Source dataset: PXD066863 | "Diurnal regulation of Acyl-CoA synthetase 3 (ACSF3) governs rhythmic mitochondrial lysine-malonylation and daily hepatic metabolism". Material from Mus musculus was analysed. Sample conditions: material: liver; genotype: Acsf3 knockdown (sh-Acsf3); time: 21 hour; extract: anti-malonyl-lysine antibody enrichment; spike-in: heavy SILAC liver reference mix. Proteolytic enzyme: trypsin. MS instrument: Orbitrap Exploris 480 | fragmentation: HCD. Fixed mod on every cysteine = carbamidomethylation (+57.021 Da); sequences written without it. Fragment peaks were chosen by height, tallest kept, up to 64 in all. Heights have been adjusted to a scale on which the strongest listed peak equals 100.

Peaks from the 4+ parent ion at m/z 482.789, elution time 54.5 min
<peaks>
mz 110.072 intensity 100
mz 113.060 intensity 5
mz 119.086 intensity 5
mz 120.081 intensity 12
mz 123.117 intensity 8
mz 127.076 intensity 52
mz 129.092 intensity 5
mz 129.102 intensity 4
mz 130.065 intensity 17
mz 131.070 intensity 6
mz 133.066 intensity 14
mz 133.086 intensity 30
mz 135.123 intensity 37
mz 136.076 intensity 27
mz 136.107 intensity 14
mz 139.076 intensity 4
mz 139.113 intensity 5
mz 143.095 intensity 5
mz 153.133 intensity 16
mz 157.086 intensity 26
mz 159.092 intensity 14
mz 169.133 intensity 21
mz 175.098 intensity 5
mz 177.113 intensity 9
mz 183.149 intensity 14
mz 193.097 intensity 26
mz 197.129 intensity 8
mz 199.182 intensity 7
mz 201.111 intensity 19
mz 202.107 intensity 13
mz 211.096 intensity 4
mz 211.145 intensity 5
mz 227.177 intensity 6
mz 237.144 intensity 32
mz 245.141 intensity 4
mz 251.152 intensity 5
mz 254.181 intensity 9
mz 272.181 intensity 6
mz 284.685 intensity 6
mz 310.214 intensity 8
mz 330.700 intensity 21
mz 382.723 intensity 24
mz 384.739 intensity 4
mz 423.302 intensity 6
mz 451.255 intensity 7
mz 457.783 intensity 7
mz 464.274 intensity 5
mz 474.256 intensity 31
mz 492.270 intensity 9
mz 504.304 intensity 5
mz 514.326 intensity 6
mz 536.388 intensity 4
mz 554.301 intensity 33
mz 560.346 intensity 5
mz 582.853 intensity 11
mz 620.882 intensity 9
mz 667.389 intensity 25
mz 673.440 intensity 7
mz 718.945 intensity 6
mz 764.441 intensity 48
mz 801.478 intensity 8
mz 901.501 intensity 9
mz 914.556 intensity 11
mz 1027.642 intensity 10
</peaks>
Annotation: 153.13 y1 +K[Label:13C(6)], 254.18 y2 +T, 554.30 y5 +GGW, 667.39 y6 +L, 764.44 y7 +P, 382.72 y7 2+, 901.50 y8 +H, 451.26 y8 2+, 620.88 y11 2+ +LLL, 718.95 y13 2+ +PV, 492.27 b4, 801.48 b7 +PVL, 914.56 b8 +L, 457.78 b8 2+, 1027.64 b9 +L, 514.33 b9 2+, 582.85 b10 2+ +H, 135.12 y1-H2O, 136.11 y1-NH3, 474.26 b4-H2O, 193.10 a2, 464.27 a4, 169.13 int(PV-CO), 183.15 int(PL-CO), 197.13 int(PV), 199.18 int(LL-CO), 211.15 int(PL), 227.18 int(LL), 251.15 int(LH), 272.18 int(K[Label:13C(6)]H), 310.21 int(PVL), 673.44 int(PVLLLH), 110.07 imm(H), 136.08 imm(Y), 159.09 imm(W)
Candidates, best first:
1. GYK[Label:13C(6)]HPVLLLHPLGGWTK[Label:13C(6)] (99%)
Mods: a heavy SILAC label on K3 and a heavy SILAC label on K17
Chemical formula: C81[13C]12H142N24O20
Intensity explained: 64%
Bond coverage: 10 of 16
Residues whose order the peaks leave open: G1-H4, P5-V6, G13-W15